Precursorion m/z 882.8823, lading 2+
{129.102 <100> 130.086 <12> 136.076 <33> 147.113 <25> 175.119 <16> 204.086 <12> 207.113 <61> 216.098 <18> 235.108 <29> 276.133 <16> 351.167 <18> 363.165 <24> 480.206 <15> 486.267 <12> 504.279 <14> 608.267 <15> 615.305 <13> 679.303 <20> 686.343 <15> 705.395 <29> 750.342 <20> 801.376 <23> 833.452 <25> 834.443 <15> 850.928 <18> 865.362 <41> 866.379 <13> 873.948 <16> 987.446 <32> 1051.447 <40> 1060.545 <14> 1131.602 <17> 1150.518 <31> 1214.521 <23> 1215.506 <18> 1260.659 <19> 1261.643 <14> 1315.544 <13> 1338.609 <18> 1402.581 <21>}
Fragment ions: 129.102 is y1-H2O; 130.086 is y1-NH3; 136.076 is imm. Y; 147.113 is y1; 207.113 is a2; 216.098 is int QS; 235.108 is b2; 276.133 is y2-H2O; 351.167 is y3; 363.165 is b3; 480.206 is y4; 608.267 is y5; 615.305 is y6-CH4SO; 679.303 is y6; 686.343 is y7-CH4SO; 750.342 is y7; 865.362 is y8; 987.446 is y9-CH4SO; 1051.447 is y9; 1214.521 is y10; 1315.544 is y11; 1402.581 is y12
Proposed peptide: SFQSTYWDAAQEGM[Oxidation]K (0.99)
PTMs: oxidation on M14; Precursor error: +2.2 ppm; Cleavages seen: 12 of 14; Neutral mass: 1763.750 Da; Stretches of unproven order: S1-F2, G13-M14

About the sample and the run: The proteins had been digested by trypsin.